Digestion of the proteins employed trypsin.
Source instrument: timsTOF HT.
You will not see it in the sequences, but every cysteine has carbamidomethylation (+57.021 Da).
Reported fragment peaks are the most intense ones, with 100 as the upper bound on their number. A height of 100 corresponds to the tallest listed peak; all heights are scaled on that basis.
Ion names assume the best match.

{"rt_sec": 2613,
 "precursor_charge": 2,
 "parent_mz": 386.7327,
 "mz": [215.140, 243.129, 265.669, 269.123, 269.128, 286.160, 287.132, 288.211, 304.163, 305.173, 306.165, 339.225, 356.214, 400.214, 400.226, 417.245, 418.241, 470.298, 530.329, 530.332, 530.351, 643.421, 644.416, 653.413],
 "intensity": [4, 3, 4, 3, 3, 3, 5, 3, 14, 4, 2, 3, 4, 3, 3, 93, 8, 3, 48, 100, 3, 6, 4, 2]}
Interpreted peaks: 417.245 [y4], 530.329 [y5], 643.421 [y6], 356.214 [b3], 265.669 [y5 2+], 215.140 [a2], 243.129 [b2], 400.214 [y4-NH3]
Sequence: ELIGNVK
Confidence: 0.75
Runners-up: none